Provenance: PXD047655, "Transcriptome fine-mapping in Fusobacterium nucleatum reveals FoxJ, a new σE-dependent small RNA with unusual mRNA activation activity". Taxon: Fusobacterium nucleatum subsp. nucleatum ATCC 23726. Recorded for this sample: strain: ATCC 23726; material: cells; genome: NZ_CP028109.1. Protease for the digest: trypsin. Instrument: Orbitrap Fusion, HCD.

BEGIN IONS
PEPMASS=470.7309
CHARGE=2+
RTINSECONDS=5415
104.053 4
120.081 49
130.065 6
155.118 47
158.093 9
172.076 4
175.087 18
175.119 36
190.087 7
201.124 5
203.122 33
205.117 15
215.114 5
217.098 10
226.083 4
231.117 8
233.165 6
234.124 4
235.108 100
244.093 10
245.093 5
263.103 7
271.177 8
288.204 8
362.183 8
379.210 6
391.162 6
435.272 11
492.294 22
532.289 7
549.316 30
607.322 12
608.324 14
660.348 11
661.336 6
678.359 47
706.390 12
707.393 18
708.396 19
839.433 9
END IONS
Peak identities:
175.119  y1
288.204  y2
435.272  y3
549.316  y4
678.359  y5
263.103  b2
158.093  y1-NH3
271.177  y2-NH3
532.289  y4-NH3
660.348  y5-H2O
661.336  y5-NH3
245.093  b2-H2O
235.108  a2
226.083  internal EN-H2O
244.093  internal EN
391.162  internal FEN
120.081  imm(F)
Best candidate: DFENFLR
Probability: 0.99
Other candidates: nothing close
Molecular formula: C43H61N11O13
Error: +2.4 ppm
Bond coverage: 5 of 6
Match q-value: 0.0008
From protein: Putative phage tail component domain protein (HMPREF0397_1336, D5RDQ1)
Residues: 223-229
Organism: Fusobacterium nucleatum
Measured neutral mass: 939.447 Da